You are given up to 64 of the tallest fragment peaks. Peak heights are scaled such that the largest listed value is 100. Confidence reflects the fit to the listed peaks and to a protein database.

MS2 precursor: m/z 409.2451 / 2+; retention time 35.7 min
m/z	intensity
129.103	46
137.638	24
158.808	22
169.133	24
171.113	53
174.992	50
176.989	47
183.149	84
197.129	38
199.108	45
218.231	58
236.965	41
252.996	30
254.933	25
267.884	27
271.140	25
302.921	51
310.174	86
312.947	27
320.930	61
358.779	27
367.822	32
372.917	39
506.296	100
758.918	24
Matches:
- TPLPVYK (prob. 0.90)
Precursor error: +1.4 ppm; Bond coverage: 3 of 6; Organism: Aspergillus fumigatus; Neutral mass: 816.476 Da
Annotated peaks:
129.103  y1-H2O
171.113  a2
199.108  b2
310.174  y2
506.296  y4

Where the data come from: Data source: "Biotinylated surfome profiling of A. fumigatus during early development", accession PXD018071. The biological material was derived from Aspergillus fumigatus CEA10. Recorded for this sample: strain: CEA10; extract: SDS buffer extract. Digestion enzyme: trypsin. These spectra were measured on Q Exactive HF.